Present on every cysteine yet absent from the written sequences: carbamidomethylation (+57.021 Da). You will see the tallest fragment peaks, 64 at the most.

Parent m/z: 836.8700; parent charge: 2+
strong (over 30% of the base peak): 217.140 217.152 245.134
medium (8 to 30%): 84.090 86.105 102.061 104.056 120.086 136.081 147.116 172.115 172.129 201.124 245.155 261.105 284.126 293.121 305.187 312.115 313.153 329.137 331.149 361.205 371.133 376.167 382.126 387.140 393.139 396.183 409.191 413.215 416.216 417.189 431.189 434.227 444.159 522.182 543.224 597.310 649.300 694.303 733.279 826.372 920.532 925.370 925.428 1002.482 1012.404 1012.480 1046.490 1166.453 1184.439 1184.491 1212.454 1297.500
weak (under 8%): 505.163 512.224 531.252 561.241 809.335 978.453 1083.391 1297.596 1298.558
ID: MLMIGDSVNDYESAK
Est. probability: 99%
Chemical formula: C70H113N17O26S2; Theoretical neutral mass: 1671.7484 Da; Intensity explained: 47%; Order taken from the database: M1-L2, G5-D6, N9-D10, S13-A14
Peak annotations:
m/z 217.140: a2
m/z 245.134: b2
m/z 1184.491: y11
m/z 925.428: y8
m/z 293.121: int. YE
m/z 826.372: y7
m/z 417.189: y4-NH3
m/z 305.187: y3
m/z 376.167: b3
m/z 1166.453: y11-H2O
m/z 104.056: a1
m/z 434.227: y4
m/z 597.310: y5
m/z 201.124: y2-NH3
m/z 393.139: int. NDY
m/z 1012.480: y9
m/z 147.116: y1
m/z 416.216: y4-H2O
m/z 522.182: int. NDYE
m/z 649.300: y12(2+)
m/z 694.303: y6-H2O
m/z 1297.596: y12
m/z 809.335: y7-NH3

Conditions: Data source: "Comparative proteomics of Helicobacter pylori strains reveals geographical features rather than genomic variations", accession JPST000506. Protein digestion was performed with trypsin.